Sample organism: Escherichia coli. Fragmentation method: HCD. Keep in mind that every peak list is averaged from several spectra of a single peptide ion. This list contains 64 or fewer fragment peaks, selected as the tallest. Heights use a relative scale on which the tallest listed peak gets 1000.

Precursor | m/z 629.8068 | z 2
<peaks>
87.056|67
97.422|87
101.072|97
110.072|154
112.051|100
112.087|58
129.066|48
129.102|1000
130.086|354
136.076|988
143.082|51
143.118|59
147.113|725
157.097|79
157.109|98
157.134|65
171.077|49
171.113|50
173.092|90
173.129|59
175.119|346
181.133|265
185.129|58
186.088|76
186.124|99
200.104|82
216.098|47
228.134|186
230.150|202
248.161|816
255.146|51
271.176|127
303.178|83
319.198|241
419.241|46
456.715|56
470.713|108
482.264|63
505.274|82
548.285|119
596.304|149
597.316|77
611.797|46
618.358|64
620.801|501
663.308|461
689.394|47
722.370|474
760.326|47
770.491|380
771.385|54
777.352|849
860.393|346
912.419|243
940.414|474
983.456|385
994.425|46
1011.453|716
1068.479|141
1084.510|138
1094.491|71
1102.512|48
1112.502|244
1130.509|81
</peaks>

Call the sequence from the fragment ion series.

Neutral precursor mass: 1257.599 Da, from m/z 629.8068 at charge 2+.

Series: y; read from: C-terminus; start: water plus a proton (19.018):
y1 147.113: +128.095 = K
y2 248.161: +101.048 = T
y3 319.198: +71.037 = A
y4 482.264: +163.066 = Y
y5 596.304: +114.040 = N
y? 1102.512: +506.208 = an unread stretch
Step from the last y ion to MH+: 156.09 = R

We read the b series from the N-terminus, starting from a proton (1.007):
b? 419.241: +418.234 = an unread stretch
b? 548.285: +129.044 = E
b? 663.308: +115.023 = D
b? 777.352: +114.044 = N
b? 940.414: +163.062 = Y
b? 1011.453: +71.039 = A
b? 1112.502: +101.049 = T
Spacing between the final b ion and MH+ minus water: 128.09 = K

Given the precursor mass, the b ion at 419.241 and the y ion at 1102.512 break bonds that are 262.14 apart: a gap that may be V + Y (this step gives no order)

These steps get as far as R<gap 262.14>EDNYATK, leaving the gaps open.

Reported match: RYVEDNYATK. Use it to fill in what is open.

YV weighs 262.132, for the gap of 262.14.
Calculated mass 1257.599 Da; observed 1257.599 Da.

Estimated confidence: high, 99%
Fragment assignments:
ion	m/z
immonium N	87.056
immonium R-NH3	112.087
y1-H2O	129.102
y1-NH3	130.086
immonium Y	136.076
y1	147.113
internal-AT	173.092
y2-H2O	230.150
y2	248.161
y3	319.198
b3	419.241
b7 2+	470.713
y4	482.264
b4	548.285
y5	596.304
y5 isotope	597.316
precursor-H2O 2+	620.801
b5	663.308
b6-NH3	760.326
b6	777.352
a7	912.419
b7	940.414
a8	983.456
b8-NH3	994.425
b8	1011.453
a9	1084.510
b9-H2O	1094.491
y9	1102.512
b9	1112.502